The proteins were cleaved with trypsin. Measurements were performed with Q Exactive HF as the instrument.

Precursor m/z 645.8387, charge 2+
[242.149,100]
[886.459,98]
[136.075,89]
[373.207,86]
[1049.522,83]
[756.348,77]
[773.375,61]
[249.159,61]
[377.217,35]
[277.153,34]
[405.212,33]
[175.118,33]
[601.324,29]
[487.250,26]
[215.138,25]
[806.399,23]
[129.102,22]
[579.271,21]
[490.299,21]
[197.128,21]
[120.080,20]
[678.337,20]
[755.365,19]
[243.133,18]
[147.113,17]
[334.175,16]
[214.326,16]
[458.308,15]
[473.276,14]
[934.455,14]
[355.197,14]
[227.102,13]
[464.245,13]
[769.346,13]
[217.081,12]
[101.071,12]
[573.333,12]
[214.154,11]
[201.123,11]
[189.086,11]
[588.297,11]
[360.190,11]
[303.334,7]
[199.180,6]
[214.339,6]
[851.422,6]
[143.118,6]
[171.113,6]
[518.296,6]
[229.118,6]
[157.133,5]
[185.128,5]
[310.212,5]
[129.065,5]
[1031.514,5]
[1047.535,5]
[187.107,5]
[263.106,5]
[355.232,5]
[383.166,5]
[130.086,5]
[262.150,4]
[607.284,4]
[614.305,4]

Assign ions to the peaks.
101.071 -> a2, 129.065 -> b2, 129.102 -> y1-H2O, 130.086 -> y1-NH3, 136.075 -> imm(Y), 143.118 -> internal-GI-CO, 147.113 -> y1, 171.113 -> internal-GI, 214.154 -> a3, 227.102 -> internal-PE, 242.149 -> b3, 249.159 -> internal-IY-CO, 277.153 -> internal-IY, 334.175 -> internal-GIY, 355.197 -> y3-H2O, 373.207 -> y3, 377.217 -> a4, 405.212 -> b4, 487.250 -> y4, 490.299 -> a5, 518.296 -> b5, 588.297 -> y5, 755.365 -> y7-H2O, 756.348 -> y7-NH3, 773.375 -> y7, 886.459 -> y8, 1031.514 -> y9-H2O, 1049.522 -> y9

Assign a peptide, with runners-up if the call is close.
AGIYLQGTNPEK
Chance of being right: 99%
Competing matches: n/a